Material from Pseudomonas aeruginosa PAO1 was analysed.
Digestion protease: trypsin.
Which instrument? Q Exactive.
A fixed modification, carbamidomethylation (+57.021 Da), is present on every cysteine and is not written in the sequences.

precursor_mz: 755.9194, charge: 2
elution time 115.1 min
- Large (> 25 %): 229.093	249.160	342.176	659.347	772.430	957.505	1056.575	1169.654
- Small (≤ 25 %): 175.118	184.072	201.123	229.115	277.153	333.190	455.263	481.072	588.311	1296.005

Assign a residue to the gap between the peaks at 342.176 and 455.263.
A gap of 113.087 fits leucine or isoleucine (L/I), residue mass 113.084.

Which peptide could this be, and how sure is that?
NNILVNAIAPTGGTR
Certainty: 0.99
Other candidates: none close

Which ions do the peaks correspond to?
229.093: b2
342.176: b3
1056.575: y11
957.505: y10
659.347: y7
772.430: y8
1169.654: y12
455.263: b4
333.190: y3
588.311: y6
175.118: y1